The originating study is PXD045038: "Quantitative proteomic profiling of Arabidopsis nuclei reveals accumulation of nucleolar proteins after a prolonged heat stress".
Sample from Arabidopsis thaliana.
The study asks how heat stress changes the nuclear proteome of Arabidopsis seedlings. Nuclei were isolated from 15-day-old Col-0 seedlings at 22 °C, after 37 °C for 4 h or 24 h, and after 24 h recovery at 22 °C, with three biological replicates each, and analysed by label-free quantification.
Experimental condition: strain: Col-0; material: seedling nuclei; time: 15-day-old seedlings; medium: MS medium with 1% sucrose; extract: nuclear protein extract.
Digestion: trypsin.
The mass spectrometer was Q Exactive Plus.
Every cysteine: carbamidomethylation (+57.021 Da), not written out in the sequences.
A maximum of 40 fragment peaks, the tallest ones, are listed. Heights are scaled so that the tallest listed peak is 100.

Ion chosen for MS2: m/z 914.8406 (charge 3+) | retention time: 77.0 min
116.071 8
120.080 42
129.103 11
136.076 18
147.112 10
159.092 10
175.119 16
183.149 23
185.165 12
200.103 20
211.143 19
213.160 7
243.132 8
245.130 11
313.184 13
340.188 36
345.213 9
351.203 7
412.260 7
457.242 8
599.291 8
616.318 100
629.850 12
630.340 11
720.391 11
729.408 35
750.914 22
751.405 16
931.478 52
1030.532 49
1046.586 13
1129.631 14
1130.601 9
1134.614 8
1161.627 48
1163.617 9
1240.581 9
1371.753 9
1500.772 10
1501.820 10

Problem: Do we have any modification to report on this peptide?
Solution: Yes, it carries oxidation on W18.

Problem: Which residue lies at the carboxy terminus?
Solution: Arginine, written R.

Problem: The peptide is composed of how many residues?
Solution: It has 24 residues.

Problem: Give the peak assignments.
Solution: y1 +R at 175.119 | y5 at 616.318 | y6 +L at 729.408 | y7 +W[Oxidation] at 931.478 | y8 +V at 1030.532 | y9 +V at 1129.631 | b2 +AQ at 200.103 | b3 +L at 313.184 | b4 +V at 412.260 | b10 at 1046.586 | b11 +D at 1161.627 | b12++ +P at 629.850 | b13 +I at 1371.753 | b14++ +E at 750.914 | y5-NH3 at 599.291 | internal PI-CO at 183.149 | internal LV-CO at 185.165 | internal PI at 211.143 | internal LV at 213.160 | internal IE at 243.132 | internal PIE at 340.188 | W immonium at 159.092

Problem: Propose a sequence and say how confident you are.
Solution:
1. AQLVVIAHDVDPIELVVW[Oxidation]LPALCR: good

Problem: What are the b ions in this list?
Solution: b2, b3, b4, b10, b11, b12, b13 and b14.